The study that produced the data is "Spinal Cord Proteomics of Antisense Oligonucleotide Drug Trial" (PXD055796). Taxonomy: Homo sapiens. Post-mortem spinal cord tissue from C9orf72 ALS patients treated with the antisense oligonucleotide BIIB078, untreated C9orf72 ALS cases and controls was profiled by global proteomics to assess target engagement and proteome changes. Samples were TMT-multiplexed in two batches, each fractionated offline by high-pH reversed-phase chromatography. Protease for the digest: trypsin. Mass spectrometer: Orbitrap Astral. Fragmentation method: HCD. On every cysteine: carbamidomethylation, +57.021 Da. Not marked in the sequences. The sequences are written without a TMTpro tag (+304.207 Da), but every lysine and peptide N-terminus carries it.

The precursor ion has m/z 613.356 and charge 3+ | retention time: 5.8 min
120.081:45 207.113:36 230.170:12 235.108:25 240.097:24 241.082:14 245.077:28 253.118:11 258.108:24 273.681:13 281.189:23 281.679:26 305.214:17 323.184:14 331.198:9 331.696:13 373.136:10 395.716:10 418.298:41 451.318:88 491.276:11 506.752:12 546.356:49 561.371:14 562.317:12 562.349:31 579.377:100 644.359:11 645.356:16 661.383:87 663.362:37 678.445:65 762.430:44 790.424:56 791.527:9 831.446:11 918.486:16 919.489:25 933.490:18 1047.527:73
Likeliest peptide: LQDEQEIVQK
Reliability: very high
Mods: only the fixed ones
Calculated monoisotopic mass: 1837.0442 Da
From protein: Nesprin-1 (SYNE1, Q8NF91)
Protein's organism: Homo sapiens
Neutral mass: 1837.046 Da
Peak annotations:
120.081 45 n/a
207.113 36 n/a
230.170 12 n/a
235.108 25 n/a
240.097 24 int EQ-H2O
241.082 14 n/a
245.077 28 int DE
253.118 11 n/a
258.108 24 int EQ
273.681 13 n/a
281.189 23 n/a
281.679 26 y2-NH3++
305.214 17 cleaved tag
323.184 14 n/a
331.198 9 n/a
331.696 13 n/a
373.136 10 int QDE
395.716 10 n/a
418.298 41 b1
451.318 88 y1
491.276 11 n/a
506.752 12 n/a
546.356 49 b2
561.371 14 y2-H2O
562.317 12 n/a
562.349 31 y2-NH3
579.377 100 y2
644.359 11 b3-NH3
645.356 16 n/a
661.383 87 b3
663.362 37 n/a
678.445 65 y3
762.430 44 a4
790.424 56 b4
791.527 9 y4
831.446 11 n/a
918.486 16 b5
919.489 25 n/a
933.490 18 n/a
1047.527 73 b6